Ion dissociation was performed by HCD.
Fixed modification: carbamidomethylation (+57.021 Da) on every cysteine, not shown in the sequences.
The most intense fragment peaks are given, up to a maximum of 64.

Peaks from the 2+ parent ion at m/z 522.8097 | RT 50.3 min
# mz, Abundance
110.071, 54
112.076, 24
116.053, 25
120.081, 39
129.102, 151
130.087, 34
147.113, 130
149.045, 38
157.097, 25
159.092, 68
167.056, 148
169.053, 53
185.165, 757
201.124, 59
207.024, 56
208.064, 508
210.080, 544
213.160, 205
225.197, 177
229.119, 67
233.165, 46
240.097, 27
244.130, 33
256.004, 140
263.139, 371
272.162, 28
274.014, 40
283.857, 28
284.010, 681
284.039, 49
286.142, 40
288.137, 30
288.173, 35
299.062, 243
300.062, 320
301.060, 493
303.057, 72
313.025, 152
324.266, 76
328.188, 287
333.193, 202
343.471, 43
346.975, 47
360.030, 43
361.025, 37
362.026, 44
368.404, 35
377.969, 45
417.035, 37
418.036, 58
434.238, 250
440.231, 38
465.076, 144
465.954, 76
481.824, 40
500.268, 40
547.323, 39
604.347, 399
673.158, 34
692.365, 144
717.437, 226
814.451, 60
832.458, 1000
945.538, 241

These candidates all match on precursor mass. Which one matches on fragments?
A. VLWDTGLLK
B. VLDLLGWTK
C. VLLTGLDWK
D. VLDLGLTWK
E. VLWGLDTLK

Option D: VLDLGLTWK.

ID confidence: 0.99
Matched peaks: [(129.102, "y1-H2O"), (130.087, "y1-NH3"), (147.113, "y1"), (159.092, "immonium W"), (185.165, "a2"), (201.124, "int LD-CO"), (213.160, "b2"), (229.119, "int LD"), (272.162, "int GLT"), (286.142, "int DLG"), (288.137, "int TW"), (328.188, "b3"), (333.193, "y2"), (434.238, "y3"), (547.323, "y4"), (604.347, "y5"), (717.437, "y6"), (814.451, "y7-H2O"), (832.458, "y7"), (945.538, "y8")]